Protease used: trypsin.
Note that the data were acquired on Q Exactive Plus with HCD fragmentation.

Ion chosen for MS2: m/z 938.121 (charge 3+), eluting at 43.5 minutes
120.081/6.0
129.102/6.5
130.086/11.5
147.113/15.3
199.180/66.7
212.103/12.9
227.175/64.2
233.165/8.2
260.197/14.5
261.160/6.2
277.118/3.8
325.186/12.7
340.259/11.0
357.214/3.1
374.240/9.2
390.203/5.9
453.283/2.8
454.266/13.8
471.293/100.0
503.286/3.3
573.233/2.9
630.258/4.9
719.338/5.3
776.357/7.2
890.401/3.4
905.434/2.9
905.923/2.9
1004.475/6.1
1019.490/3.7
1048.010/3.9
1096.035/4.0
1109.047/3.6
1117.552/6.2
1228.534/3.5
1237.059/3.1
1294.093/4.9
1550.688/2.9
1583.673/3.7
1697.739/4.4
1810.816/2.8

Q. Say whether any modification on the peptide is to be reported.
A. Yes, this peptide carries trioxidation on C20.

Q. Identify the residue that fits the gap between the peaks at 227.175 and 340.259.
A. The match is leucine or isoleucine (L/I): gap 113.084, residue mass 113.084.

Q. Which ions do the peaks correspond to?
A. 147.113: y1, 260.197: y2, 374.240: y3, 471.293: y4, 719.338: y6, 776.357: y7, 890.401: y8, 1550.688: y14, 227.175: b2, 340.259: b3, 905.434: b15^2, 1096.035: b19^2, 129.102: y1-H2O, 130.086: y1-NH3, 357.214: y3-NH3, 453.283: y4-H2O, 454.266: y4-NH3, 1228.534: y21-NH3^2, 1117.552: b9-NH3, 199.180: a2, 212.103: int(PN), 233.165: int(IF-CO), 261.160: int(IF), 277.118: int(FE), 325.186: int(PNL), 390.203: int(IFE), 503.286: int(IIFE), 573.233: int(PC(triox)PNL), 120.081: Imm-F

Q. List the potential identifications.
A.
* IIIFEQENFQGHSHELNGPC(triox)PNLK (0.90)